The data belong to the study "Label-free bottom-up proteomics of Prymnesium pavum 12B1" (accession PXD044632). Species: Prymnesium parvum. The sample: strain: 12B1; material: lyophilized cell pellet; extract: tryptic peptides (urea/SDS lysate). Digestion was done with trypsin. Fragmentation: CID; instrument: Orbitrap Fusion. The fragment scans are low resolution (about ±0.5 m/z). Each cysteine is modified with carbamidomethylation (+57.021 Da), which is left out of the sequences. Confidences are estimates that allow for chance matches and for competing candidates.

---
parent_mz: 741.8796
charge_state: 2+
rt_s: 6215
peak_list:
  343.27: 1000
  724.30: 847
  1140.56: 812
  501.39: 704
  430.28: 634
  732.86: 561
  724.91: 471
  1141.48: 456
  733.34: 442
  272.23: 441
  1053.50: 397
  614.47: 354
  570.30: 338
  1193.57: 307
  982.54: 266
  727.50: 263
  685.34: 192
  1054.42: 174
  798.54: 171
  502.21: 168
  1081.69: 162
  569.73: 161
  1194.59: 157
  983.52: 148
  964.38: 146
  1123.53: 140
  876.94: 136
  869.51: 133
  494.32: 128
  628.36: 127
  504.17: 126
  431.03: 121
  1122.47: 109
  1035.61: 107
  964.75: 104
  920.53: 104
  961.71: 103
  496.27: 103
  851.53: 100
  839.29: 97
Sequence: SFTDAYALLASAPR, confident, 99%
Modified residues: none | Calculated mass: 1481.7514 Da | Error: -4.6 ppm | Matched intensity: 69% | Bonds covered: 8 of 13 | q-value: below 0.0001 | Protein match: Regulator of microtubule dynamics protein 1 (AB1Y20_005479, A0AB34J655) | Organism: Prymnesium parvum | Precursor neutral mass: 1481.745 Da | Stretches of unproven order: S1-A5, P13-R14
Peak annotations:
- y2, 272.23
- y3, 343.27
- y4, 430.28
- y5, 501.39
- y6, 614.47
- y7, 727.50
- y8, 798.54
- y9, 961.71
- b6, 685.34
- b8, 869.51
- b9, 982.54
- b10, 1053.50
- b11, 1140.56
- b5-18, 504.17
- b8-18, 851.53
- b10-18, 1035.61
- b12-18, 1193.57
- a5, 494.32
- prec-18^2+, 732.86
- y5 13C, 502.21
- b9 13C, 983.52
- b10 13C, 1054.42
- b11 13C, 1141.48
- b12-18 13C, 1194.59